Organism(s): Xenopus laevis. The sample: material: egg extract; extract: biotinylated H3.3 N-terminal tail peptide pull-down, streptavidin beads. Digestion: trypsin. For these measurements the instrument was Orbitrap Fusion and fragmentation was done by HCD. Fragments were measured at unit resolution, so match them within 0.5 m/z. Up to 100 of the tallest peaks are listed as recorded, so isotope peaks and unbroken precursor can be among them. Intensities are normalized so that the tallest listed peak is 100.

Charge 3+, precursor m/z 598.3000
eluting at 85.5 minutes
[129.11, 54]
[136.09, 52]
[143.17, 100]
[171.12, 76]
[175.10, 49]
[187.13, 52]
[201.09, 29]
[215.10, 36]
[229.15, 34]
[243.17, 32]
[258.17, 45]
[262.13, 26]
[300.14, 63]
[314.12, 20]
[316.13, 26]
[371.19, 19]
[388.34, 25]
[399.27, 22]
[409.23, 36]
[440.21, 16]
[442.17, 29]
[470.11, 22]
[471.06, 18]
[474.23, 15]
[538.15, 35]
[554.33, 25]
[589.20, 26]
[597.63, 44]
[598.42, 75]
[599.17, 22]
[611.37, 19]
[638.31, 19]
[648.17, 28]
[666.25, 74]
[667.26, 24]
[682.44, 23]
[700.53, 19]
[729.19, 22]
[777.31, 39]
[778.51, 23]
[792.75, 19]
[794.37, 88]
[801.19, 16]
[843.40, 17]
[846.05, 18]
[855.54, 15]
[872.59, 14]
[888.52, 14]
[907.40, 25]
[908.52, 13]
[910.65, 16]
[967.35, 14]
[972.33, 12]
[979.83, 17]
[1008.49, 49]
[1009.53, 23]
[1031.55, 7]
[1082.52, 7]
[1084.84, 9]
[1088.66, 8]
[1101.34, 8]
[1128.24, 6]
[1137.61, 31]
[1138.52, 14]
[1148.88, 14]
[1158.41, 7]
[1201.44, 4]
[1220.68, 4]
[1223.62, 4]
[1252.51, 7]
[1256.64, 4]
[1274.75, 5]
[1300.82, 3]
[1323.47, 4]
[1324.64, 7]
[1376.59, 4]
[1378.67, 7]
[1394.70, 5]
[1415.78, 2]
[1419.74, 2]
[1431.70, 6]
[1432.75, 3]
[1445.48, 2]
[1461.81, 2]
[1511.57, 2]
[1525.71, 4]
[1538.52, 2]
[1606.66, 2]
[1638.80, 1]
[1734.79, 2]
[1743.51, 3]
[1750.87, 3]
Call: AVEVAWETLQQEFSR
Confidence: confident
Runners-up: none
Modified residues: none
Formula: C80H121N21O26
Calculated mass: 1791.8792 Da
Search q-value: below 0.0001
Stretches of unproven order: A1-V2
Peaks accounted for: a(2)+ 143.17 | y(6)+ 794.37 | b(2)+ 171.12 | y(5)+ 666.25 | b(3)+ 300.14 | y(8)+ 1008.49 | y(1)+ 175.10 | y(6)-NH3+ 777.31 | y(3)+ 409.23 | y(4)+ 538.15 | y(9)+ 1137.61 | y(2)+ 262.13 | y(7)+ 907.40 | y(5)+ iso1 667.26 | y(6)-NH3+ iso1 778.51 | y(8)+ iso1 1009.53 | b(5)+ 470.11 | b(4)+ 399.27 | b(6)-H2O+ 638.31 | a(4)+ 371.19 | y(9)+ iso1 1138.52 | y(7)+ iso1 908.52 | y(11)+ 1394.70 | y(10)+ 1323.47 | y(11)-H2O+ 1376.59